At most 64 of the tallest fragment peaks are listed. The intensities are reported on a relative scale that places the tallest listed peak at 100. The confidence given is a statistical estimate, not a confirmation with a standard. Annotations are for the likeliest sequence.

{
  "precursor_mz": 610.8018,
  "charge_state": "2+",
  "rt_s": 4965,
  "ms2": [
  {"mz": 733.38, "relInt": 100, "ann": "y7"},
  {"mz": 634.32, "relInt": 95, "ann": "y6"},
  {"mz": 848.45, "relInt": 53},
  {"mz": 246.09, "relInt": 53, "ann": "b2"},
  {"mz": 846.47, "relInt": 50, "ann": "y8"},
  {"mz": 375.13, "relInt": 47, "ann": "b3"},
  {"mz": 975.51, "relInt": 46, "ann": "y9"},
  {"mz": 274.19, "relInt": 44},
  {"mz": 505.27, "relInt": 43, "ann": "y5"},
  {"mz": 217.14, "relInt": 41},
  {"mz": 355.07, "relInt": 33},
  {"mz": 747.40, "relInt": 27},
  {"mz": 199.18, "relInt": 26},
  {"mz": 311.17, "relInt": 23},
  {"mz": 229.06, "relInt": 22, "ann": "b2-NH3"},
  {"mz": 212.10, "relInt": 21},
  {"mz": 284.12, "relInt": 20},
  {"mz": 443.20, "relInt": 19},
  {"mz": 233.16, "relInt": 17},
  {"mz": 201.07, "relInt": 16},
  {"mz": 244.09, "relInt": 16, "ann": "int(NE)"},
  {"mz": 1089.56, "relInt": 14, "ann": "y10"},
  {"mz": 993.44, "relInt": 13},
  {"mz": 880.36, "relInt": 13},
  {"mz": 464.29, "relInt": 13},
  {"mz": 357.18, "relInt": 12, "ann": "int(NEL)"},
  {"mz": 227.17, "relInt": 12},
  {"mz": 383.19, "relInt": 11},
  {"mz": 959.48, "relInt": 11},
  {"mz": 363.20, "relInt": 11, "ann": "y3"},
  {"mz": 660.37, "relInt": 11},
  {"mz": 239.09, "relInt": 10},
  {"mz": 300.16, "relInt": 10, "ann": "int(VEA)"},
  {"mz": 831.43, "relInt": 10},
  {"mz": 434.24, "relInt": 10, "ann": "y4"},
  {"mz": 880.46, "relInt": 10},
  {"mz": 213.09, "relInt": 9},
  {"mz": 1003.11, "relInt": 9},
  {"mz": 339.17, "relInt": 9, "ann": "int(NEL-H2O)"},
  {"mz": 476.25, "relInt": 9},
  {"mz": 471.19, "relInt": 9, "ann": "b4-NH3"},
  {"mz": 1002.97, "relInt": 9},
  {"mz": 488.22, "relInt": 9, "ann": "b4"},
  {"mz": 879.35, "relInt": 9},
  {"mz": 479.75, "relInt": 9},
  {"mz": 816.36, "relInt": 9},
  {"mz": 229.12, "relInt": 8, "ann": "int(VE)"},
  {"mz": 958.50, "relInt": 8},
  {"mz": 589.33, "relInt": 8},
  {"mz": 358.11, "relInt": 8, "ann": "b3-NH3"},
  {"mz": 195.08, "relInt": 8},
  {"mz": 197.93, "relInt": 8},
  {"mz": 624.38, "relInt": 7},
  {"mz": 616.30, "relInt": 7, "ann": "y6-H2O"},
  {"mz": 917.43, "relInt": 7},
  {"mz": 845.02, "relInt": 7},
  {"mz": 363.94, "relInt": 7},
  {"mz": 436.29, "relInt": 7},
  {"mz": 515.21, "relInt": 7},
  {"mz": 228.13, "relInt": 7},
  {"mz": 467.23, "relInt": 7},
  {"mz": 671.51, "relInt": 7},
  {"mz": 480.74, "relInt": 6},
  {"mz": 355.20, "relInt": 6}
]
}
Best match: MNELVEAATRS
Estimated probability: 99%
Modifications: none; Matched intensity: 48%; Bonds covered: 8 of 10; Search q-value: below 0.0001; Protein: Chaperone protein HtpG (htpG, Q8KE61); Position in protein: 619-629; Protein's organism: Chlorobaculum tepidum; Neutral mass: 1219.589 Da; Residues whose order the peaks leave open: T9-S11
Likely interfering peptide: MLQTSAISDVR, 2+, precursor 610.82. Ions: y2 274.19, y4 476.25, y5 589.33, y6 660.37, y7 747.40, y8 848.45

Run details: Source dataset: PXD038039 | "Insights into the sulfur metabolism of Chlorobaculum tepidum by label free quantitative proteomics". The analysed material came from Chlorobaculum tepidum TLS. Sample details: material: whole cell lysate; time: 40 hours post incubation. The digestion used trypsin. Fragmentation by HCD.